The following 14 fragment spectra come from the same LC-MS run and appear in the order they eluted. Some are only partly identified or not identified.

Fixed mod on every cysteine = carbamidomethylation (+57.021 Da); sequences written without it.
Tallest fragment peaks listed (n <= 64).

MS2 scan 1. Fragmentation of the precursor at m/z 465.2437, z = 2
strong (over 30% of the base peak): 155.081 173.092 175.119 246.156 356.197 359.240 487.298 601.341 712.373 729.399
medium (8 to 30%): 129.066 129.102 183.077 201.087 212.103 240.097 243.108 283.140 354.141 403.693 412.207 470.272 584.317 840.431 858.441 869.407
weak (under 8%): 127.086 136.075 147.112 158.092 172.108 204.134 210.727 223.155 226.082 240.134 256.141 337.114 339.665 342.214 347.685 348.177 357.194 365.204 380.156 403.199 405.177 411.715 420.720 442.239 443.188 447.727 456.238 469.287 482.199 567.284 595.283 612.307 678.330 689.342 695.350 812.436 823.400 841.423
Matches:
- AT[Formyl]QNQLAR (about even)
- [Formyl]-ATQNQLAR (less likely)
Localization is not certain.
Fragment matches, assuming the first:
158.092,y1-17
173.092,a2
175.119,y1
183.077,b2-18
201.087,b2
243.108,int QN
246.156,y2
342.214,y3-17
359.240,y3
365.204,y6^2+
420.720,y7-18^2+
443.188,b4
456.238,precursor-18^2+
469.287,y4-18
470.272,y4-17
487.298,y4
584.317,y5-17
601.341,y5
712.373,y6-17
729.399,y6
840.431,y7-18
841.423,y7-17
858.441,y7

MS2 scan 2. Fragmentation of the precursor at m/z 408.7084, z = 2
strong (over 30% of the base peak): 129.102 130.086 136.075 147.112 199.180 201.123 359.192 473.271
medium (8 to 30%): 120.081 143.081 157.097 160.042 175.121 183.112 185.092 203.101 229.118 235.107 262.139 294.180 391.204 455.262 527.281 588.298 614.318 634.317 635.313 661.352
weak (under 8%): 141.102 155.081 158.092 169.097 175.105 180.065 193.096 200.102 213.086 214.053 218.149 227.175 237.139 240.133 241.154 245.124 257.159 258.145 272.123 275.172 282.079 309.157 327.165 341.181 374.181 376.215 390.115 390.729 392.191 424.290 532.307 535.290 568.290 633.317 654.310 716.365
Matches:
- DLDPGTAK (almost certain)
Mods: none | Precursor mass error: -0.3 ppm
Fragment matches:
129.102,y1-18
130.086,y1-17
147.112,y1
155.081,int PG
185.092,int DP-28
201.123,a2
213.086,int DP
218.149,y2
229.118,b2
237.139,y5^2+
327.165,int PGTA
359.192,y4-17
376.215,y4
455.262,y5-18
473.271,y5
588.298,y6

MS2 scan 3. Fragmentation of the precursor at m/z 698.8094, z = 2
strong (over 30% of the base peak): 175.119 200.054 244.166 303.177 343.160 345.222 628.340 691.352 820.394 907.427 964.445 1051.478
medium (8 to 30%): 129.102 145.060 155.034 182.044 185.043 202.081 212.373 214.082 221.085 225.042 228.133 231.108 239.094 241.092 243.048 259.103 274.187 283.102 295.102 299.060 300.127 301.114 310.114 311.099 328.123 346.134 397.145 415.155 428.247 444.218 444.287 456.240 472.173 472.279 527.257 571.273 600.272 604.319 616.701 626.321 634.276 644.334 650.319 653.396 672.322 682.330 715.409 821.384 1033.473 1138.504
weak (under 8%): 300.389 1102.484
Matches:
- SGGGSSGSESCVAVR (almost certain)
Mods: only the fixed ones | Precursor mass error: -0.4 ppm
Fragment matches:
145.060,b2
175.119,y1
202.081,b3
231.108,a4
241.092,b4-18
259.103,b4
274.187,y2
328.123,b5-18
345.222,y3
346.134,b5
415.155,b6-18
444.287,y4
472.173,b7-18
604.319,y5
691.352,y6
820.394,y7
907.427,y8
964.445,y9
1033.473,y10-18
1051.478,y10
1138.504,y11

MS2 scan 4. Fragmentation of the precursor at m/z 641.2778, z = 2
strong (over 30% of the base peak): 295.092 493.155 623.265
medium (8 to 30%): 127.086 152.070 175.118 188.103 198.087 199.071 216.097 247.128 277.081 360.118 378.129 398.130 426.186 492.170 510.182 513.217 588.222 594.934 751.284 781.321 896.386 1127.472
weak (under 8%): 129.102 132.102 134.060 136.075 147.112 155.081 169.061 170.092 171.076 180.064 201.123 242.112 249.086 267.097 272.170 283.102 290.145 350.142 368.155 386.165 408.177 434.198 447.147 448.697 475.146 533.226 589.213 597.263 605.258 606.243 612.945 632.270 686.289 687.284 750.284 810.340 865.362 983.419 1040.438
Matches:
- GPSGSPW[Oxidation]YGSDR (more likely than not)
- GPSGSP[Oxidation]WYGSDR (less likely)
Localization is not certain.
Fragment matches, assuming the first:
127.086,a2
136.075,Imm-Y
155.081,b2
175.118,y1
242.112,b3
290.145,y2
368.155,b5-18
386.165,b5
434.198,y4
448.697,y7^2+
597.263,y5
632.270,precursor-18^2+
781.321,y6-18
896.386,y7
983.419,y8
1040.438,y9
1127.472,y10

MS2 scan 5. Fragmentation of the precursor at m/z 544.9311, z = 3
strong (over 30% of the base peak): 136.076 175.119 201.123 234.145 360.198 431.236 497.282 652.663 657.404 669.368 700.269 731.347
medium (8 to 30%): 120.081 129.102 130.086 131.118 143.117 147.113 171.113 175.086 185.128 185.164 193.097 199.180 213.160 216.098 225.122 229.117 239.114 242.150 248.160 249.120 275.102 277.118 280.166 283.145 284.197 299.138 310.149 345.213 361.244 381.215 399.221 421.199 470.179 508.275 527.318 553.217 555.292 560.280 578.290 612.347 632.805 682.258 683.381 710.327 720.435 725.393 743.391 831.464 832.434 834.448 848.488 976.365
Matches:
- THACTEP[Oxidation]YIIAANR (more likely than not)
Fragment matches:
136.076,Imm-Y
175.119,y1
239.114,b2
310.149,b3
360.198,y3
431.236,y4
470.179,b4
553.217,b5-18
657.404,y6
682.258,b6-18
700.269,b6

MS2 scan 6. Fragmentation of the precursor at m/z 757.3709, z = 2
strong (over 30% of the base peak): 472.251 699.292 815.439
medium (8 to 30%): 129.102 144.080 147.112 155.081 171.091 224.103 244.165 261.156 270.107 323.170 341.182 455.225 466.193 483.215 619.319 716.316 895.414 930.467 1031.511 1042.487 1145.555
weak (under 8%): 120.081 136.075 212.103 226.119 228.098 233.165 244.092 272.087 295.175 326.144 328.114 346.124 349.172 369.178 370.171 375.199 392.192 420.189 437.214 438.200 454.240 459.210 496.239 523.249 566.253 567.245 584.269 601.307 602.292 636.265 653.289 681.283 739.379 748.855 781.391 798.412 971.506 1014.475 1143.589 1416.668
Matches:
- PGS[Formyl]VNTDPVFPNNK (highly likely)
Mods: formylation on S3 | Precursor mass error: +4.2 ppm
Fragment matches:
120.081,Imm-F
129.102,y1-18
147.112,y1
155.081,b2
212.103,int PN
261.156,y2
270.107,b3
326.144,int PNN
341.182,a4
369.178,b4
375.199,y3
454.240,y4-18
455.225,y4-17
466.193,b5-17
472.251,y4
483.215,b5
566.253,b6-18
567.245,b6-17
584.269,b6
602.292,y5-17
619.319,y5
681.283,b7-18
699.292,b7
748.855,precursor-17^2+
798.412,y7-17
815.439,y7
895.414,b9
930.467,y8
1031.511,y9
1042.487,b10
1145.555,y10
1416.668,y13

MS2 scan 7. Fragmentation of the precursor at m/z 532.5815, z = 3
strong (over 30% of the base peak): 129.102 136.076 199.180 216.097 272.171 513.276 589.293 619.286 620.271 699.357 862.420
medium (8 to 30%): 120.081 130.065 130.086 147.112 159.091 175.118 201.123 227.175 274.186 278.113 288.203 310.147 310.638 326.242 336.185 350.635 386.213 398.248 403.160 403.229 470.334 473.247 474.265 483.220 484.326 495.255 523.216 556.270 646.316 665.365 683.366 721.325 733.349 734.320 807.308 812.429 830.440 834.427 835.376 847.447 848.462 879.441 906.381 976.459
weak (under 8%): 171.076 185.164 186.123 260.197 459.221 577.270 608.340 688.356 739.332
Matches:
- RLQDWYNPGS[Formyl]M[Oxidation]GK (highly likely)
Mods: formylation on S10 and oxidation on M11 | Precursor mass error: +1.8 ppm
Fragment matches:
129.102,y1-18
130.086,y1-17
136.076,Imm-Y
147.112,y1
159.091,Imm-W
186.123,y2-18
310.638,y6^2+
398.248,b3
459.221,y5-64
513.276,b4
523.216,y5
556.270,y6-64
620.271,y6
699.357,b5
734.320,y7
834.427,a6
862.420,b6
976.459,b7

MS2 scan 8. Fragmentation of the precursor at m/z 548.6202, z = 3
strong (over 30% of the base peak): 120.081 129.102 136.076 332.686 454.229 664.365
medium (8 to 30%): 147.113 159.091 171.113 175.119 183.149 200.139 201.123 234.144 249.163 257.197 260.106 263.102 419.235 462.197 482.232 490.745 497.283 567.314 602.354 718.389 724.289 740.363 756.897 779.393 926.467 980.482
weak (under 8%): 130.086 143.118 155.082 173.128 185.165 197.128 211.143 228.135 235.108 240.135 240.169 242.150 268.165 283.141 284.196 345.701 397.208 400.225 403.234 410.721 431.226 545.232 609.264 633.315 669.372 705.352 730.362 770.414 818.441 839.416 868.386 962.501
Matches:
- KKYP[Oxidation]GGAFDPLGYSK (more likely than not)
Fragment matches:
120.081,Imm-F
129.102,b2^2+
130.086,y1-17
136.076,Imm-Y
143.118,int LG-28
147.113,y1
171.113,int LG
183.149,int PL-28
211.143,int PL
234.144,y2
235.108,int FD-28
240.169,b2-17
257.197,b2
263.102,int FD
268.165,int PLG
332.686,y6^2+
397.208,y3
403.234,b3-17
431.226,int PLGY
454.229,y4
482.232,b9-17^2+
490.745,b9^2+
567.314,y5
664.365,y6
718.389,b7
740.363,b14-18^2+
779.393,y7
926.467,y8
980.482,b9

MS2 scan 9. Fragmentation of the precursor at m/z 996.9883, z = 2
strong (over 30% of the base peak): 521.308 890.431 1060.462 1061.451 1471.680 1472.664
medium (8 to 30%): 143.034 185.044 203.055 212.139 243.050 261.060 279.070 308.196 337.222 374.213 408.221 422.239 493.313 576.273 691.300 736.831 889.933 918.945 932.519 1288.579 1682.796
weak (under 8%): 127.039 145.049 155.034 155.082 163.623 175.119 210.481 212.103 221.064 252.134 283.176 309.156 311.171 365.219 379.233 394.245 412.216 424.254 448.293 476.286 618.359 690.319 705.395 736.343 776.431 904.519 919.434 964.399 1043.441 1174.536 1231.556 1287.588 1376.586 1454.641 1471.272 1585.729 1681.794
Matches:
- VGGPPLPSGGLPGTDN[Deamidated]SDQAR (almost certain)
Mods: deamidation on N16 | Precursor mass error: +3.6 ppm
Fragment matches:
155.082,int GP
175.119,y1
212.103,int GGP
252.134,int GPP
283.176,a4
308.196,int PPL
309.156,int GGPP
311.171,b4
365.219,int GPPL
374.213,y3
408.221,b5
412.216,int PSGGL
493.313,a6
521.308,b6
576.273,y5
618.359,b7
691.300,y6
705.395,b8
736.831,y15^2+
890.431,y18^2+
904.519,a11
918.945,y19^2+
932.519,b11
964.399,y9
1043.441,y10-18
1061.451,y10
1174.536,y11
1231.556,y12
1288.579,y13
1454.641,y15-18
1472.664,y15
1585.729,y16
1682.796,y17

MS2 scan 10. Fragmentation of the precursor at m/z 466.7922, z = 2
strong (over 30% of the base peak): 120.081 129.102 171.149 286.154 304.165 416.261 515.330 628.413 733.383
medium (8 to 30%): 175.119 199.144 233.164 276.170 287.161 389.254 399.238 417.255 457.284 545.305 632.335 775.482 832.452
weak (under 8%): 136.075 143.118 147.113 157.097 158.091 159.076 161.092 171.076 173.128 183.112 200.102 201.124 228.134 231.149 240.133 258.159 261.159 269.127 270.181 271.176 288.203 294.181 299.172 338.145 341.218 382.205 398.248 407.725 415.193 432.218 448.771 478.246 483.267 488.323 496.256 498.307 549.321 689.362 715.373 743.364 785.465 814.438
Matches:
- GVFLGLLGR at M+1 (highly likely)
Mods: none
Fragment matches:
120.081,Imm-F
129.102,a2
157.097,b2
158.091,y1-17
175.119,y1
233.164,int FL-28
261.159,int FL
276.170,a3
286.154,b3-18
304.165,b3
341.218,int GLLG
399.238,b4-18
457.284,precursor-18^2+
498.307,y5-17
515.330,y5
628.413,y6
775.482,y7

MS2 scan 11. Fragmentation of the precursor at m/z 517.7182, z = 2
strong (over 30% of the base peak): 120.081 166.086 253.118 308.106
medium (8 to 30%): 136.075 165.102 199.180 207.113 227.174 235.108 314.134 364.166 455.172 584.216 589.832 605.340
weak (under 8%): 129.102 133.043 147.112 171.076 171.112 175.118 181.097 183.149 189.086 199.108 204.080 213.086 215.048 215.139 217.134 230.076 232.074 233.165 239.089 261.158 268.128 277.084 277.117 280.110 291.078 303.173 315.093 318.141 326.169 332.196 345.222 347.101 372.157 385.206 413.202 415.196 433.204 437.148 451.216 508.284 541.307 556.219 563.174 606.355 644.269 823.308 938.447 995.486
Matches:
- FCFEPTSF (almost certain)
Mods: only the fixed ones | Precursor mass error: +0.3 ppm
Fragment matches:
120.081,Imm-F
133.043,Imm-C(cam)
166.086,y1
171.076,int TS-18
171.112,int PT-28
181.097,int PT-18
189.086,int TS
199.108,int PT
235.108,y2-18
253.118,y2
277.117,int FE
280.110,a2
308.106,b2
433.204,y4-18
437.148,int CFE
451.216,y4
455.172,b3
556.219,a4
584.216,b4

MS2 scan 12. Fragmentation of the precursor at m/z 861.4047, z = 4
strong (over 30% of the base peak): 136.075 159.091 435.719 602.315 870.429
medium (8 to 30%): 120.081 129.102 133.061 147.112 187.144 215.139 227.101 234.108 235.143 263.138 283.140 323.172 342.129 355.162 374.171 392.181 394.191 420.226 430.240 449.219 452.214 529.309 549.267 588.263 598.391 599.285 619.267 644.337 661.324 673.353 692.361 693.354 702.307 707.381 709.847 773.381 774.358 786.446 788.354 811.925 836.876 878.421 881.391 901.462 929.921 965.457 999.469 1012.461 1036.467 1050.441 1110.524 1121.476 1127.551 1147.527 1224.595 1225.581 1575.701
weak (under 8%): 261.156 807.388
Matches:
- YVWPFEVDIM[Oxidation]EPSREEPPPQEPEDVGPTR at M+1 (highly likely)
- YVWPFEVDIMEP[Oxidation]SREEPPPQEPEDVGPTR at M+1 (less likely)
Localization is not certain.
Mods: oxidation on M10
Fragment matches, assuming the first:
120.081,Imm-F
136.075,Imm-Y
159.091,Imm-W
227.101,int EP
235.143,a2
263.138,b2
323.172,int PPQ
342.129,int PED
355.162,int PQE
374.171,int PFE
420.226,int PPPQ
430.240,y4
435.719,y8^2+
449.219,b3
452.214,int PPQE
529.309,y5
549.267,int PPPQE
588.263,int PFEVD
644.337,y6
661.324,y12^2+
709.847,y13^2+
773.381,y7
774.358,y14^2+
870.429,y8
999.469,y9
1012.461,b16^2+
1036.467,b8
1224.595,y11

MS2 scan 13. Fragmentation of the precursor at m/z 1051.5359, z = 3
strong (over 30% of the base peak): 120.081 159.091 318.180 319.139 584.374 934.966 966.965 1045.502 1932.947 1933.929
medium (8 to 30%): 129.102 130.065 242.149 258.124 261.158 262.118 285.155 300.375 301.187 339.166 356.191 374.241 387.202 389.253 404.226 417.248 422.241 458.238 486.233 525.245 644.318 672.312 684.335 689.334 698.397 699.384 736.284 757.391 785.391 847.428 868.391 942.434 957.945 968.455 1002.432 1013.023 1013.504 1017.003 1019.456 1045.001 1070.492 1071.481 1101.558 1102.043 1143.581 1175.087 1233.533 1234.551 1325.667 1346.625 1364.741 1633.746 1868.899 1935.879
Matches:
- FNGLAWLFLGVPTTSSLLYQEEFDKM[Oxidation]K at M+2 (almost certain)
Mods: oxidation on M26
Fragment matches:
120.081,Imm-F
129.102,y1-18
159.091,Imm-W
242.149,int GLA
262.118,b2
285.155,int NGL
318.180,int FLG
319.139,b3
356.191,int NGLA
374.241,int LFL
417.248,int FLGV
422.241,y3
486.233,b5-17
672.312,b6-17
684.335,y5
689.334,b6
785.391,b7-17
934.966,y16-64^2+
942.434,y7
957.945,y16-18^2+
966.965,y16^2+
1045.001,y18^2+
1045.502,y18^2+ iso1
1070.492,y8
1101.558,y19^2+
1175.087,y20^2+
1233.533,y9
1346.625,y10
1633.746,y13
1932.947,y16

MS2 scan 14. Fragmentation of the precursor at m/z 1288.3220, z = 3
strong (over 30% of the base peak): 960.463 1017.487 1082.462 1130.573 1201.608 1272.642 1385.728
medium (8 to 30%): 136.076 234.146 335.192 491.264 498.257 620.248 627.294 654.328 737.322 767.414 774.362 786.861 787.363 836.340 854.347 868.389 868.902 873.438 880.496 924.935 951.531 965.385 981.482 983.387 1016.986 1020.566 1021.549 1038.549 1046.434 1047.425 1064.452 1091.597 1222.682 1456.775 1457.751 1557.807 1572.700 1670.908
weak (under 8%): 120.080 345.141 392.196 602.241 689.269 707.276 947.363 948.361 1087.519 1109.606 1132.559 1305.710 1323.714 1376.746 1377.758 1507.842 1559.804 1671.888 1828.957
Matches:
- SSTSQESFEVPFFVYLLASAITAIAAIGSVFEYTSK at M+2 (almost certain)
Mods: none
Fragment matches:
120.080,Imm-F
136.076,Imm-Y
234.146,y2
335.192,y3
345.141,b4-18
392.196,int PFF
491.264,int VPFF
498.257,y4
602.241,b6-18
620.248,b6
627.294,y5
654.328,int PFFVY
689.269,b7-18
707.276,b7
767.414,int PFFVYL
774.362,y6
836.340,b8-18
854.347,b8
873.438,y7
960.463,y8
965.385,b9-18
983.387,b9
1017.487,y9
1064.452,b10-18
1082.462,b10
1130.573,y10
1201.608,y11
1272.642,y12
1385.728,y13
1456.775,y14
1557.807,y15
1572.700,b14
1670.908,y16
1828.957,y18

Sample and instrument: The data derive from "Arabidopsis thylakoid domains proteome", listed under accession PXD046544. Species sampled: Arabidopsis thaliana. Protein digestion was performed with trypsin. Instrument: Q Exactive, HCD.